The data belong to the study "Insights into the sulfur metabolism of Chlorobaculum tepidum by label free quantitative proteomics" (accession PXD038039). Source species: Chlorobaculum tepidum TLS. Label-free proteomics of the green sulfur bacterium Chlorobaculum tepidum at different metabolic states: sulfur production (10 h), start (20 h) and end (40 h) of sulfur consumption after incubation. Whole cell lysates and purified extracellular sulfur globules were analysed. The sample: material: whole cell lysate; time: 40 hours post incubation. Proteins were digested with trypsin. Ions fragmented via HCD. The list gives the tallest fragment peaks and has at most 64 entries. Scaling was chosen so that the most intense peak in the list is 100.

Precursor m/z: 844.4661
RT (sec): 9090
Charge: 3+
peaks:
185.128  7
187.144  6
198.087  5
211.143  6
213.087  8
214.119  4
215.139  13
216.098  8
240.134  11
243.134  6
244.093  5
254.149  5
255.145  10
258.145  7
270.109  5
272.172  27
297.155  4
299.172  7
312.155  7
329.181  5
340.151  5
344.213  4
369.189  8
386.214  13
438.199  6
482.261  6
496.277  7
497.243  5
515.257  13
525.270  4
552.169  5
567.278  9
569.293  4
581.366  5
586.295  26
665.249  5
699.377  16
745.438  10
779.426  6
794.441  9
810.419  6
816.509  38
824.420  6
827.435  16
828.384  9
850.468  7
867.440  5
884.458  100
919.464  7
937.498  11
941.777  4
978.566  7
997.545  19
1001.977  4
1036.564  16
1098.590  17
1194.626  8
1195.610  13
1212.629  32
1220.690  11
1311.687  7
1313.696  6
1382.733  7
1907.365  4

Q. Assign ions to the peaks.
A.
185.13 internal LA
198.09 internal NT-H2O
211.14 internal PL
213.09 internal PD
214.12 internal VN
215.14 a2
216.10 internal NT
240.13 internal EK-H2O
243.13 b2
244.09 internal EN
255.15 y2-NH3
258.15 internal EK
270.11 internal GPD
272.17 y2
299.17 internal LGQ
312.16 internal PDV
329.18 internal NTL
369.19 y3-NH3
386.21 y3
496.28 internal PDVLA
497.24 y4-H2O
515.26 y4
567.28 internal PLSGPD
581.37 b5
586.30 y5
699.38 y6
827.44 y7
884.46 y8
937.50 b9
997.55 y9
1036.56 b10
1098.59 y10
1194.63 y11-H2O
1195.61 y11-NH3
1212.63 y11
1220.69 b12
1382.73 y13

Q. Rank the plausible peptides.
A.
  IEKPLSGPDVLAVNTLGQLAENPR (0.99)

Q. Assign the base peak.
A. The peak at m/z 884.458 comes from y8, that is, the last 8 residues (GQLAENPR), charge 1+.

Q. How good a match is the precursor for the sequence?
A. By calculation the m/z is 844.4658, which means an error of +0.4 ppm.

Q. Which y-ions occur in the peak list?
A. y2, y3, y4, y5, y6, y7, y8, y9, y10, y11 and y13.